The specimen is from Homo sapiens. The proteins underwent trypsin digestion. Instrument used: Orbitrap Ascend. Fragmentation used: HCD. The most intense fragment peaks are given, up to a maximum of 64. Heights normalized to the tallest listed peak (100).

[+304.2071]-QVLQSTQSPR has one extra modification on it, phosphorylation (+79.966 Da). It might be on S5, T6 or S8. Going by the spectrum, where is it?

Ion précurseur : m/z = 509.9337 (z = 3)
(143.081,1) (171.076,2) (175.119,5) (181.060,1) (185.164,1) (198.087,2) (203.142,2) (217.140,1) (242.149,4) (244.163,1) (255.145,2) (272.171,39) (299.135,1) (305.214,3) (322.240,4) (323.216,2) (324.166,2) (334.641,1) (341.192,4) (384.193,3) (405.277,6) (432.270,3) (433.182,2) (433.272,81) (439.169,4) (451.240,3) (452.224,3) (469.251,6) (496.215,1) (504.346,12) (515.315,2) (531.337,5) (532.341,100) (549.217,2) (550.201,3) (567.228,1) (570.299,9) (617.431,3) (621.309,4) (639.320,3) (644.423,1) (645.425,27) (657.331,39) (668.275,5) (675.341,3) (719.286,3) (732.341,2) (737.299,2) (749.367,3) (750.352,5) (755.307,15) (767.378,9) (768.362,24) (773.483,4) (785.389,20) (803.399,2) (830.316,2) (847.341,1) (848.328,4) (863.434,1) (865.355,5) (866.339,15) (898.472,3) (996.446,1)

The fragment evidence, y3+ at 439.169 and y4+ at 567.228, agrees with S8 but not with T6. The site that agrees with y3+ at 439.169, y4+ at 567.228 and y5+ at 668.275 is S8 and not S5. Position of the modification: S8. Written out: [+304.2071]-QVLQSTQS[+79.9663]PR.

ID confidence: confident
What each peak is:
175.119,y1+
242.149,internal LQ
255.145,y2-NH3+
272.171,y2+
305.214,tag ion
334.641,y5++
341.192,y3-H3PO4+
405.277,a1+
433.182,y7-H2O++
433.272,b1+
439.169,y3+
469.251,y4-H3PO4+
504.346,a2+
515.315,b2-NH3+
532.341,b2+
549.217,y4-H2O+
550.201,y4-NH3+
567.228,y4+
570.299,y5-H3PO4+
617.431,a3+
645.425,b3+
657.331,y6-H3PO4+
668.275,y5+
737.299,y6-H2O+
755.307,y6+
773.483,b4+
785.389,y7-H3PO4+
865.355,y7-H2O+
866.339,y7-NH3+
898.472,y8-H3PO4+
996.446,y8+